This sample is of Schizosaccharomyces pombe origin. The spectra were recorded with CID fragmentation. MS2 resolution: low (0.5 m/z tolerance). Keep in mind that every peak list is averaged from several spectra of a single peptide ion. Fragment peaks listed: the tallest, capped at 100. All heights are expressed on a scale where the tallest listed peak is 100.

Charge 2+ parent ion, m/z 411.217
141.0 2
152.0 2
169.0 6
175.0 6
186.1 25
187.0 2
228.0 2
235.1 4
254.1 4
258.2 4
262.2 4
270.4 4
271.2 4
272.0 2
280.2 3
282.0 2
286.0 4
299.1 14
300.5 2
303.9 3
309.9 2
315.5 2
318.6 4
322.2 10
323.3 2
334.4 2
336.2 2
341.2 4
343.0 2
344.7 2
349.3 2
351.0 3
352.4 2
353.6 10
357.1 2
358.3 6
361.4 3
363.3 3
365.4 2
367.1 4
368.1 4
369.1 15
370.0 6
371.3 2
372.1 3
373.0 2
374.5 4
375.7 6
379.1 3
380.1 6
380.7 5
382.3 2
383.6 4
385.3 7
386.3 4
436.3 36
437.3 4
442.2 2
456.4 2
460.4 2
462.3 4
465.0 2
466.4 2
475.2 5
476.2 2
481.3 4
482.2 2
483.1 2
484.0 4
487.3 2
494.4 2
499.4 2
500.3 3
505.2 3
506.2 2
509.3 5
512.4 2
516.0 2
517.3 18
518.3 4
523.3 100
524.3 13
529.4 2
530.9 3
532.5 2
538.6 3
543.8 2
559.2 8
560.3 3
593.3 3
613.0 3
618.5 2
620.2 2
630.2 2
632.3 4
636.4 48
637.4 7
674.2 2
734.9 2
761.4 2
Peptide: ANISNFR, probability 99%
Theoretical neutral mass: 820.4192 Da; Intensity explained: 50%; Source protein: Lactoylglutathione lyase (glo1, Q09751); Residues: 160-166
What each peak is:
- b2-NH3, 169.0
- b2, 186.1
- a3, 271.2
- b3, 299.1
- y2, 322.2
- b4-NH3, 369.1
- y3, 436.3
- y3 isotope, 437.3
- b5, 500.3
- y4, 523.3
- y4 isotope, 524.3
- y5, 636.4
- y5 isotope, 637.4